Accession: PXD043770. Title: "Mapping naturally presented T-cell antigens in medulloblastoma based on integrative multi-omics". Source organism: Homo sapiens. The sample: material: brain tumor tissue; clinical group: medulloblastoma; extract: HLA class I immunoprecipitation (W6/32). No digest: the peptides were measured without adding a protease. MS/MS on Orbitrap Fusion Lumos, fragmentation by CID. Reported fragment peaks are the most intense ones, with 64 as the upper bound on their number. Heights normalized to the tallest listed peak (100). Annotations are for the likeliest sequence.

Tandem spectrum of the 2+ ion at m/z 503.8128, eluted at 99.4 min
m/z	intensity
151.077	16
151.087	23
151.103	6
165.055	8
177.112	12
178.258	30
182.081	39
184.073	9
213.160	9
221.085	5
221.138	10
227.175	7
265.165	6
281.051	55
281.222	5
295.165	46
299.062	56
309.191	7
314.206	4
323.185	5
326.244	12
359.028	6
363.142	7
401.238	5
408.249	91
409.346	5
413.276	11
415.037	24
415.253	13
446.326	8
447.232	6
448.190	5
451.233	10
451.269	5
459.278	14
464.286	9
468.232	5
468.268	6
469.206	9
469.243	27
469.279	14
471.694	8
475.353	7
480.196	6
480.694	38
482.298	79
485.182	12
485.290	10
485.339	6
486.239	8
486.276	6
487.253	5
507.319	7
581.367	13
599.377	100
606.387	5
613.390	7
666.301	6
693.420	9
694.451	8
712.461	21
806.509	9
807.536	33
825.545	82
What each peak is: 182.081 (y1) | 295.165 (y2) | 408.249 (y3) | 507.319 (y4) | 606.387 (y5) | 693.420 (y6) | 806.509 (y7) | 314.206 (b3) | 401.238 (b4) | 599.377 (b6) | 712.461 (b7) | 825.545 (b8) | 482.298 (b5-18) | 581.367 (b6-18) | 694.451 (b7-18) | 807.536 (b8-18) | 213.160 (internal VL) | 227.175 (internal LL) | 326.244 (internal VLL) | 413.276 (internal LLSV)
Candidate: SLLSVVLLY
Reliability: 99%
PTMs: none; Explained intensity: 52%; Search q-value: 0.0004; Neutral mass: 1005.611 Da; Order not fixed by the main ion series: S1-L2